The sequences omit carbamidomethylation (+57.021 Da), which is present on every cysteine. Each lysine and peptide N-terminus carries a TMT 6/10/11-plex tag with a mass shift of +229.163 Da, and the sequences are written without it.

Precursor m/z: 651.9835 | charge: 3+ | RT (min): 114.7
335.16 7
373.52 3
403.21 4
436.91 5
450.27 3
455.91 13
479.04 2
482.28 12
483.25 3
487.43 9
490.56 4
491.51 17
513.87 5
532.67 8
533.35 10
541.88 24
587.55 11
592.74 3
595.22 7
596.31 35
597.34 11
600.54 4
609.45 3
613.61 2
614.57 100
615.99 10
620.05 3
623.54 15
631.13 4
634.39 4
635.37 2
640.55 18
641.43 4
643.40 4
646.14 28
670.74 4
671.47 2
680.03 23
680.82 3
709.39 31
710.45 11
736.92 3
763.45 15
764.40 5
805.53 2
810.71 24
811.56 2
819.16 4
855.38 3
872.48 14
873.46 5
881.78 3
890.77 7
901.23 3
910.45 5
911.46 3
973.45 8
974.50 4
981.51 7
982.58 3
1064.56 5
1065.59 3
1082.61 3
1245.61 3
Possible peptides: {"GYPSEFATYLNFCR": "99%"}
Modifications: only the fixed ones
Elemental formula: C87[13C]4H129N20[15N]O25S
Calculated mass: 1952.9294 Da
Share of listed intensity explained: 77%
Bond coverage: 10 of 13
Protein's organism: Homo sapiens
Measured neutral mass: 1952.929 Da
Order taken from the database: G1-Y2, P3-S4, C13-R14
Peak labels:
y2	335.16
b2	450.27
b6^2	455.91
y3	482.28
y3+i	483.25
y7^2	487.43
b7^2	491.51
b8^2	541.88
y9-18^2	587.55
y4	596.31
y4+i	597.34
b9-18^2	614.57
b9^2	623.54
b4	634.39
prec-18^3	646.14
b10^2	680.03
y5	709.39
y5+i	710.45
b11^2	736.92
b5	763.45
b5+i	764.40
b12^2	810.71
y6	872.48
y6+i	873.46
b6	910.45
b6+i	911.46
y7	973.45
y7+i	974.50
b7	981.51
b7+i	982.58
b8-18	1064.56
b8-18+i	1065.59
b8	1082.61
b9	1245.61

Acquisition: This one is from Homo sapiens. Digest: trypsin. Fragment spectra were generated by CID and measured on Orbitrap Fusion Lumos. Fragments were measured at unit resolution, so match them within 0.5 m/z.